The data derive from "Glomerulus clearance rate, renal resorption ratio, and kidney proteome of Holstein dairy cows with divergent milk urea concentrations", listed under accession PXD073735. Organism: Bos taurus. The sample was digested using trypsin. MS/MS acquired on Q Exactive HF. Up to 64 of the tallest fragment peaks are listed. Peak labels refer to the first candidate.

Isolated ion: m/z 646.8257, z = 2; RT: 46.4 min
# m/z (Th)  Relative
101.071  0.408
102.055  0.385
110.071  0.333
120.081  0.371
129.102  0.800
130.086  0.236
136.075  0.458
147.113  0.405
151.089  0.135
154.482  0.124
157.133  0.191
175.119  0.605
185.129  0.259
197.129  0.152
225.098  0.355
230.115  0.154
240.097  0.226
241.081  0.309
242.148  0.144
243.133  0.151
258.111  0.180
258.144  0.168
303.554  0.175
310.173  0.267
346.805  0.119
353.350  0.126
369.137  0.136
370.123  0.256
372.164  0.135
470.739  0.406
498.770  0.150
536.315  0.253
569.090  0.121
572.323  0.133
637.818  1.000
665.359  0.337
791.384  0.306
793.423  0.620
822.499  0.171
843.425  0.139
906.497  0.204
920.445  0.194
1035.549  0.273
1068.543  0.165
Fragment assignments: {"a_1": 101.071, "immonium E": 102.055, "immonium F": 120.081, "y_1": 175.119, "a_2": 230.115, "b_2-H2O": 240.097, "b_2-NH3": 241.081, "internal IQ": 242.148, "internal EI": 243.133, "b_2": 258.111, "b_3-H2O": 369.137, "b_3-NH3": 370.123, "y_4": 536.315, "prec-H2O²⁺": 637.818, "y_5": 665.359, "y_6": 793.423, "y_7": 906.497, "y_8": 1035.549}
Match: QEEIQETFIR
Conf.: secure
Modifications: none
Precursor error: -3.1 ppm
Backbone bonds with an ion: 6 of 9
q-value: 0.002
Protein's organism: Bos taurus
Stretches of unproven order: Q1-E2, T7-I9